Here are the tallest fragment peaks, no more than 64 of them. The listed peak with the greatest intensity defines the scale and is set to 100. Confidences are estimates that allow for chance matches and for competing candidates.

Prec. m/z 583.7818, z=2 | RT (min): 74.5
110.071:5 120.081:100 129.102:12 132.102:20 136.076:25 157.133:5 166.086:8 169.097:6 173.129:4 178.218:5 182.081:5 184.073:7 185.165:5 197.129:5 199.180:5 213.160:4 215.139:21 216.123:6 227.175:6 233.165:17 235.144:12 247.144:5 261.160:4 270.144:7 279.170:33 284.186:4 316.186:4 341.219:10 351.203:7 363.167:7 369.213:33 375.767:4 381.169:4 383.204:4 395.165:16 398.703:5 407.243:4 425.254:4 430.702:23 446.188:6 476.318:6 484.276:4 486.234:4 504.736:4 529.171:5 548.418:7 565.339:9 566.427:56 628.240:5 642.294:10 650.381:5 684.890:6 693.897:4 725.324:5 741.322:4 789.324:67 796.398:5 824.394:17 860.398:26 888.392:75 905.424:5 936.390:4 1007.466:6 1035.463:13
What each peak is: 132.102 [y1 +L] | 279.170 [y2 +F] | 261.160 [b2 +FL] | 642.294 [b5 +DHE] | 789.324 [b6 +M[Oxidation]] | 395.165 [b6++] | 888.392 [b7 +V] | 1035.463 [b8 +F] | 725.324 [b6-CH4SO] | 824.394 [b7-CH4SO] | 233.165 [a2] | 860.398 [a7] | 1007.466 [a8] | 247.144 [VF internal] | 529.171 [DHEM[Oxidation] internal] | 110.071 [immonium H] | 120.081 [immonium F]
Match: FLDHEM[Oxidation]VFL - almost certain
Calculated mass: 1165.5478 Da
Explained intensity: 52%
Bond coverage: 5 of 8
Protein match: Mediator of RNA polymerase II transcription subunit 18 (MED18, Q9BUE0)
Protein positions: 51-59
Precursor neutral mass: 1165.549 Da
Residues whose order the peaks leave open: F1-L2, D3-E5

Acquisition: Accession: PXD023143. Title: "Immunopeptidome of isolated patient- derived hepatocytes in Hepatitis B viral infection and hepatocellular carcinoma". Sample organism: Homo sapiens. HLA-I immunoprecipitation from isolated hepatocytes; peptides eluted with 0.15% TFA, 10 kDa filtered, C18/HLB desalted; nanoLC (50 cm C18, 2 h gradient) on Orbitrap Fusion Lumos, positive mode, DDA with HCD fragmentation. Conditions of this sample: extract: HLA-I bound peptides (immunoprecipitation). The peptides were not produced by a protease digestion step. Setup: Orbitrap Fusion Lumos, HCD.